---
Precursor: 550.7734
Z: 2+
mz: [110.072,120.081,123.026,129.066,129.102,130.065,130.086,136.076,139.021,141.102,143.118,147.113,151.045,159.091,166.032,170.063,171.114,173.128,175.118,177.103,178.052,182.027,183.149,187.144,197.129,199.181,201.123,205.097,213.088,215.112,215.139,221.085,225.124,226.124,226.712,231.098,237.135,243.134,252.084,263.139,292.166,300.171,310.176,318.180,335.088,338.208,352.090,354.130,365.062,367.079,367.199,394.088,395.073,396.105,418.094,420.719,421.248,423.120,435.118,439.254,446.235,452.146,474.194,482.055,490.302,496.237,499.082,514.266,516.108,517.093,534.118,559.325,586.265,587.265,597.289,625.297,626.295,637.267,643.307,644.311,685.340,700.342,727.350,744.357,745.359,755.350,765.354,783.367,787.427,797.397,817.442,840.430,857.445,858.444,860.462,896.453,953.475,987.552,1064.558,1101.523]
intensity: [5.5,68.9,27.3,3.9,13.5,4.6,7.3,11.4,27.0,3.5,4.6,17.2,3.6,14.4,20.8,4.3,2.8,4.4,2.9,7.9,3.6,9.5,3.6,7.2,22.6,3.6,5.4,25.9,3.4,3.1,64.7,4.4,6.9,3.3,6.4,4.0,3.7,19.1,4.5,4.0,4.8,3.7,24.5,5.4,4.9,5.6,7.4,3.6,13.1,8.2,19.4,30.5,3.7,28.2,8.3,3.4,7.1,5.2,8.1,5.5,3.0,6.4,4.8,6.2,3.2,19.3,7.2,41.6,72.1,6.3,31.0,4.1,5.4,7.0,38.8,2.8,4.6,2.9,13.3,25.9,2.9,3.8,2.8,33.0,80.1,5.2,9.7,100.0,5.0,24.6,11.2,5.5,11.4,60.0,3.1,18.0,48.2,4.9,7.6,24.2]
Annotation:
| m/z | ion |
|---|---|
| 120.081 | F immonium |
| 129.102 | y1-H2O |
| 130.086 | y1-NH3 |
| 136.076 | Y immonium |
| 147.113 | y1 |
| 159.091 | W immonium |
| 177.103 | a2 |
| 205.097 | b2 |
| 292.166 | y2-H2O |
| 300.171 | b3-H2O |
| 310.176 | y2 |
| 318.180 | b3 |
| 496.237 | y4 |
| 597.289 | y5 |
| 765.354 | y6-H2O |
| 783.367 | y6 |
| 896.453 | y7 |
| 953.475 | y8 |
Best match: FGIWTGEYK, secure
Mods: none | Elemental formula: C54H73N11O14 | Backbone bonds with an ion: 7 of 8 | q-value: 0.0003 | Observed mass: 1099.532 Da | Order not fixed by the main ion series: G6-E7

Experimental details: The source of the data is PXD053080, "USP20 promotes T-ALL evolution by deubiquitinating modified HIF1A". The sample is from Homo sapiens. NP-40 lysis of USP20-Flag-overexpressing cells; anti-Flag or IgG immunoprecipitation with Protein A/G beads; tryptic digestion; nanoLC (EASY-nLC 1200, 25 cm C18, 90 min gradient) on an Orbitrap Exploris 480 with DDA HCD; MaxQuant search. Sample conditions: material: cell lysate immunoprecipitate; genotype: USP20-Flag overexpression; treatment: control IgG pull-down. The sample was digested using trypsin. Data acquired on Orbitrap Exploris 480. Multiply charged fragments may be listed at their singly charged m/z, since the data were charge-deconvoluted.